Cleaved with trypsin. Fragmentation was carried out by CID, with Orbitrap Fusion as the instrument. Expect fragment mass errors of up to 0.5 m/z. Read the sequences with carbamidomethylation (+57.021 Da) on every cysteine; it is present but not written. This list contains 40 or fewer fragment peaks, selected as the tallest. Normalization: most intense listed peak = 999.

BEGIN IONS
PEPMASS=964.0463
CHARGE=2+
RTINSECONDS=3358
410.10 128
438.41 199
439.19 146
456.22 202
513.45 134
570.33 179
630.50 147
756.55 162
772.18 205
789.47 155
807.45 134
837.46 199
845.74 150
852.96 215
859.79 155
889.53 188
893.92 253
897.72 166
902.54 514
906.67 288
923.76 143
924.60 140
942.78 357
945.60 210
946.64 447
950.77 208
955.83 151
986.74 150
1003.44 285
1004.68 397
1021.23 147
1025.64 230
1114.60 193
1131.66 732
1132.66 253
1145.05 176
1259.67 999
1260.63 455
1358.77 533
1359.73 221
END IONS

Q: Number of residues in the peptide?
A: It has 19 residues.

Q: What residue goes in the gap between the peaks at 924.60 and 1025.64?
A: For a gap of 101.04, the match is threonine (T), with residue mass 101.05.

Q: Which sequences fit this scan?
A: EAIAALVKQTGSIEQAAAR, 99%

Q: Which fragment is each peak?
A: y9 902.54; y10 1003.44; y11 1131.66; y12 1259.67; y12++ 630.50; y13 1358.77; y15++ 772.18; y16++ 807.45; b5 456.22; b9 924.60; b10 1025.64; b10++ 513.45; y11-NH3 1114.60; b5-H2O 438.41; y11 isotope 1132.66; y12 isotope 1260.63; y13 isotope 1359.73

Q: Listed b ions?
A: b5, b9 and b10.

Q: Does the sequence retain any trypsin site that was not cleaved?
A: 1 in total, after K8.